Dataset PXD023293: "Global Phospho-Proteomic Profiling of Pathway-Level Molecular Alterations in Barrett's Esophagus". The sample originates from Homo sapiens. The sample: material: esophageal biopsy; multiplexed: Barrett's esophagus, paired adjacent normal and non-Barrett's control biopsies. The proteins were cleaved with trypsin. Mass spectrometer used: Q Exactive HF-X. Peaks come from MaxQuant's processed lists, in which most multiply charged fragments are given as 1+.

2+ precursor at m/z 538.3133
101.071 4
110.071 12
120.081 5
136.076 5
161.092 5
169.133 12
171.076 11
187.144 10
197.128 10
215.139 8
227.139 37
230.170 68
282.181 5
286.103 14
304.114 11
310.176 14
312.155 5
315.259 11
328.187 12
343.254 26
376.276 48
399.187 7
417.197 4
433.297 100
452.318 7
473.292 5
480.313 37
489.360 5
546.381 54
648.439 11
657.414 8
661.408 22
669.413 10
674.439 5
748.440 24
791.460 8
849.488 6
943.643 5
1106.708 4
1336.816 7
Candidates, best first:
1. [Acetyl]-ALTSDLGK[TMT6plex] (prob. 0.99)
Modified residues: acetylation on the N-terminus and a TMT 6/10/11-plex tag on K8
Mass error: -0.3 ppm
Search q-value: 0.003
Protein: Sulfotransferase 1C2 (SULT1C2, O00338)
Taxon: Homo sapiens
Observed mass: 1074.612 Da
Annotation:
  376.276 y1 +K[TMT6plex]
  433.297 y2 +G
  546.381 y3 +L
  661.408 y4 +D
  748.440 y5 +S
  849.488 y6 +T
  227.139 b2 +[Acetyl]-AL
  328.187 b3 +T
  310.176 b3-H2O
  187.144 int LT-CO
  197.128 int LT-H2O
  215.139 int LT
  286.103 int TSD-H2O
  304.114 int TSD
  417.197 int LTSD
  230.170 tag ion